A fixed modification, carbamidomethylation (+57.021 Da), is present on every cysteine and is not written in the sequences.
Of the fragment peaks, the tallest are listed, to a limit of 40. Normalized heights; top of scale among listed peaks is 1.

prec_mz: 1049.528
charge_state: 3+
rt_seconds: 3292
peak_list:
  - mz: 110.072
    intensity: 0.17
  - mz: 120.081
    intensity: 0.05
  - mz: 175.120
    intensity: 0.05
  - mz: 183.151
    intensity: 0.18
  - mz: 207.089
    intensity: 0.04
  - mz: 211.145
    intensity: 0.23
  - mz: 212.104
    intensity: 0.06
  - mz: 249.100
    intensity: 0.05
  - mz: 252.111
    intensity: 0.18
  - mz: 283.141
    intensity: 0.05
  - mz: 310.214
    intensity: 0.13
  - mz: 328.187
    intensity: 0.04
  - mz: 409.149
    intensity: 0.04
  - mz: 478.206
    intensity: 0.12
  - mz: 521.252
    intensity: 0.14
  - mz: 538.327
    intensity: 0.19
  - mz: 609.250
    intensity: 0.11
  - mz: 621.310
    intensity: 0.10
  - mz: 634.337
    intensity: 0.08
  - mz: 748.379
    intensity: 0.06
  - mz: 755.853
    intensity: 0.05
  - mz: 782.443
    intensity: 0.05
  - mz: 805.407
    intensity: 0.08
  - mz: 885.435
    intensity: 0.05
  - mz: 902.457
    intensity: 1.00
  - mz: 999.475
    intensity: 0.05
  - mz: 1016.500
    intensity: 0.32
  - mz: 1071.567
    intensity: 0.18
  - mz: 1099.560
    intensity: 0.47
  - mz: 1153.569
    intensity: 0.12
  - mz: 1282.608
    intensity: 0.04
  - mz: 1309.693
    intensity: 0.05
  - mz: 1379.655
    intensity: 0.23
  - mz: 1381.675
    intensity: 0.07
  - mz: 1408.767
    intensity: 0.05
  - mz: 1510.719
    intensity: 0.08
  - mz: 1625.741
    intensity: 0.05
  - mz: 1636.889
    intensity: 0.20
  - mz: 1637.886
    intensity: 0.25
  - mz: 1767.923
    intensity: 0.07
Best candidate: STEFRPNAPVPLVIDMPEHNPGNLGGTMR
How sure: firm
Molecular formula: C136H216N40O42S2
Calculated mass: 3145.5437 Da
Explained intensity: 92%
From protein: CTP synthase 2 (CTPS2, Q9NRF8)
Residues: 421-449
Organism: Homo sapiens
Identified fragments: 175.120 = y1, 521.252 = y5, 634.337 = y6, 748.379 = y7, 805.407 = y8, 902.457 = y9, 1016.500 = y10, 1153.569 = y11, 1282.608 = y12, 1379.655 = y13, 755.853 = y14++, 1625.741 = y15, 621.310 = b5, 1099.560 = b10, 1309.693 = b12, 1408.767 = b13, 1636.889 = b15, 1767.923 = b16, 999.475 = y10-NH3, 885.435 = b8-H2O, 1071.567 = a10, 183.151 = int(PL-CO), 211.145 = int(PL), 212.104 = int(PN), 252.111 = int(HN), 283.141 = int(PNA), 310.214 = int(VPL), 328.187 = int(VID), 478.206 = int(PEHN), 538.327 = int(PLVID), 110.072 = immonium H, 120.081 = immonium F, 1637.886 = b15 isotope

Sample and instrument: Source species: Homo sapiens. Fragmentation used: HCD.